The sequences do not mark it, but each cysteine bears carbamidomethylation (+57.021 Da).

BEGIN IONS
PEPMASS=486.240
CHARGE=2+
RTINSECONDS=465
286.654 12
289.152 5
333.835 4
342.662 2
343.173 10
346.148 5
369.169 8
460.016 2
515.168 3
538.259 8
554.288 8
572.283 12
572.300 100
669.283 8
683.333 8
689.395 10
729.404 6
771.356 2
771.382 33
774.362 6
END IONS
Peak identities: 286.654 [y4²⁺], 572.300 [y4], 683.333 [y5-NH3], 771.382 [y6]
Call: EAAQPHYR, likely
Measured neutral mass: 970.465 Da

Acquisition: Organism(s): Brucella abortus. Experimental condition: material: cell lysate; extract: Strep-tag affinity pull-down of MpcA (MagStrep XT beads). The digestion used trypsin. Measured on timsTOF Pro.